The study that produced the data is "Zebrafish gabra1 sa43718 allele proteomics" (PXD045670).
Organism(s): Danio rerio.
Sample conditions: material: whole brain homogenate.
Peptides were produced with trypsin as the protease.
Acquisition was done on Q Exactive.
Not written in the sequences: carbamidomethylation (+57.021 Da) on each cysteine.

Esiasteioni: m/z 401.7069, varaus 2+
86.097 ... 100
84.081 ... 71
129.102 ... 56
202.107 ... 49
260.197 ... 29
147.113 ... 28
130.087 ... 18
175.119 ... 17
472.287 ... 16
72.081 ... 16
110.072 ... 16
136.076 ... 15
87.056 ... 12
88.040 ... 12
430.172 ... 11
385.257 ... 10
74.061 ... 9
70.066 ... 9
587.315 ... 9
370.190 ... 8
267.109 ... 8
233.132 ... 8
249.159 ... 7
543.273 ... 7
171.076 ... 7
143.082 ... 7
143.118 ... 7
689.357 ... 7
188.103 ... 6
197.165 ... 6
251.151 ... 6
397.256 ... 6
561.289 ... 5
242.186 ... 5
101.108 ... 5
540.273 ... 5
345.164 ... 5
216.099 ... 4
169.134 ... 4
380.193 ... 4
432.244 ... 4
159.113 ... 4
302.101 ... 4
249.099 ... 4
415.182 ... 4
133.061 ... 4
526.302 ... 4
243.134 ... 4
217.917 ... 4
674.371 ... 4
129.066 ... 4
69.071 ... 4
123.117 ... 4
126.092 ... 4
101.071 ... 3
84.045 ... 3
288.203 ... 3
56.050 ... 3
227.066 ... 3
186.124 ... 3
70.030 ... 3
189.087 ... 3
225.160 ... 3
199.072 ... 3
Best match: QSDPSIR - good
Modified residues: none
Elemental formula: C32H55N11O13
Calculated monoisotopic mass: 801.3981 Da
Precursor mass error: +1.5 ppm
Explained intensity: 26%
Bonds covered: 4 of 6
Protein match: Probable ribonuclease ZC3H12B isoform X1 (zc3h12b, A0A8M9Q424)
Species: Danio rerio
Observed mass: 801.399 Da
Residues the ladder does not order: Q1-S2, P4-S5
Annotated peaks:
86.097 ... 100 "imm L/I"
84.081 ... 71 "n/a"
129.102 ... 56 "n/a"
202.107 ... 49 "n/a"
260.197 ... 29 "n/a"
147.113 ... 28 "n/a"
130.087 ... 18 "n/a"
175.119 ... 17 "y1"
472.287 ... 16 "y4"
72.081 ... 16 "n/a"
110.072 ... 16 "n/a"
136.076 ... 15 "n/a"
87.056 ... 12 "n/a"
88.040 ... 12 "imm D"
430.172 ... 11 "n/a"
385.257 ... 10 "n/a"
74.061 ... 9 "n/a"
70.066 ... 9 "imm P"
587.315 ... 9 "y5"
370.190 ... 8 "n/a"
267.109 ... 8 "n/a"
233.132 ... 8 "n/a"
249.159 ... 7 "n/a"
543.273 ... 7 "n/a"
171.076 ... 7 "n/a"
143.082 ... 7 "n/a"
143.118 ... 7 "n/a"
689.357 ... 7 "n/a"
188.103 ... 6 "a2"
197.165 ... 6 "n/a"
251.151 ... 6 "n/a"
397.256 ... 6 "n/a"
561.289 ... 5 "n/a"
242.186 ... 5 "n/a"
101.108 ... 5 "n/a"
540.273 ... 5 "n/a"
345.164 ... 5 "n/a"
216.099 ... 4 "b2"
169.134 ... 4 "n/a"
380.193 ... 4 "n/a"
432.244 ... 4 "n/a"
159.113 ... 4 "n/a"
302.101 ... 4 "n/a"
249.099 ... 4 "n/a"
415.182 ... 4 "n/a"
133.061 ... 4 "n/a"
526.302 ... 4 "n/a"
243.134 ... 4 "n/a"
217.917 ... 4 "n/a"
674.371 ... 4 "n/a"
129.066 ... 4 "n/a"
69.071 ... 4 "n/a"
123.117 ... 4 "n/a"
126.092 ... 4 "n/a"
101.071 ... 3 "a1"
84.045 ... 3 "imm Q-NH3"
288.203 ... 3 "y2"
56.050 ... 3 "n/a"
227.066 ... 3 "n/a"
186.124 ... 3 "n/a"
70.030 ... 3 "n/a"
189.087 ... 3 "n/a"
225.160 ... 3 "n/a"
199.072 ... 3 "b2-NH3"
Further peaks fit a co-eluting peptide: KLEGDLK (2+), giving 147.113 -> y1, 242.186 -> b2, 260.197 -> y2, 432.244 -> y4, 543.273 -> b5, 561.289 -> y5, 674.371 -> y6